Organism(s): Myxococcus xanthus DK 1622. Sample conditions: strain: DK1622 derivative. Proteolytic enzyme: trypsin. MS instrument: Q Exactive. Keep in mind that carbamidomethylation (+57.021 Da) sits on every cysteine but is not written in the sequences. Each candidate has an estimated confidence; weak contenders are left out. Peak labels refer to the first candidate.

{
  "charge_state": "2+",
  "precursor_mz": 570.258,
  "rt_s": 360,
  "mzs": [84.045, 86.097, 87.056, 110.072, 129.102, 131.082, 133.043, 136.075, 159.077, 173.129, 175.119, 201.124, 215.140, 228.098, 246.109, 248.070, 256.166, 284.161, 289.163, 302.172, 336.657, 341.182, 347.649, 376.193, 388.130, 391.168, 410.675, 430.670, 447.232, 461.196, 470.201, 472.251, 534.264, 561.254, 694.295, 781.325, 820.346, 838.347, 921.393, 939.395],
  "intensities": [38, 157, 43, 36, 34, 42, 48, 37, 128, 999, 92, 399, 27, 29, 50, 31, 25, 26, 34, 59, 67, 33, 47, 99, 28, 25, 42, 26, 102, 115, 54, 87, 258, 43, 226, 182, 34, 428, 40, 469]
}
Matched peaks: 86.10 (imm L/I), 87.06 (imm N), 131.08 (internal TG-CO), 133.04 (imm C(cam)), 159.08 (internal TG), 173.13 (a2), 175.12 (y1), 201.12 (b2), 215.14 (internal LT), 228.10 (internal TGS-H2O), 246.11 (internal TGS), 248.07 (internal SC), 284.16 (b3-H2O), 289.16 (y2), 302.17 (b3), 341.18 (b4-H2O), 347.65 (y6++), 376.19 (y3), 391.17 (y7++), 410.68 (y8-H2O++), 447.23 (y4), 461.20 (y9-H2O++), 470.20 (y9++), 534.26 (y5), 561.25 (prec-H2O++), 694.30 (y6), 781.33 (y7), 838.35 (y8), 921.39 (y9-H2O), 939.40 (y9)
Ranking:
* SLTGSCSASNR (confidence 0.99)
Modifications: only the fixed ones | Matched intensity: 91% | Cleavages seen: 9 of 10 | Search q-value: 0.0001 | Protein: Lipoprotein (MXAN_5296, Q1D1M6)